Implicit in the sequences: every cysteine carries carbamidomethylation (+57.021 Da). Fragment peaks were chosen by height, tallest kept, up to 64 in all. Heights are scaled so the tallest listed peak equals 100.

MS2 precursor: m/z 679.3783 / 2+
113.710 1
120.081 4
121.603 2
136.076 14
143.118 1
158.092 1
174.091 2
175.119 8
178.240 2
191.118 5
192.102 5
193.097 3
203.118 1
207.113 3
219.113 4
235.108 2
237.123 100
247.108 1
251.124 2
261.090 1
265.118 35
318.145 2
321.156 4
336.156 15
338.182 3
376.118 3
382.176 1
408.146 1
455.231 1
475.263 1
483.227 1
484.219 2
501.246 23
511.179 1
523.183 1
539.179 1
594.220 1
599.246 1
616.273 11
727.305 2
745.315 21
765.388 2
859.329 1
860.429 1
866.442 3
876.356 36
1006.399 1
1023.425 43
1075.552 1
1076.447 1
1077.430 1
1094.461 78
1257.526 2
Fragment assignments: 475.263 (y4); 860.429 (y7 +QQE); 143.118 (a2)
Proposed sequence: GLLTIQQEWAAK - 60%
Observed mass: 1356.742 Da
Further peaks fit a co-eluting peptide: TYAFMEDYYR [z=2] - 175.119 (y1); 265.118 (b2); 336.156 (b3); 338.182 (y2); 483.227 (b4); 501.246 (y3); 616.273 (y4); 745.315 (y5); 876.356 (y6); 1023.425 (y7); 1094.461 (y8); 1257.526 (y9)

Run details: Sample organism: Moorella thermoacetica ATCC 39073. The sample: strain: ATCC 39073. Protease: trypsin. Acquired on Orbitrap Fusion Lumos with HCD.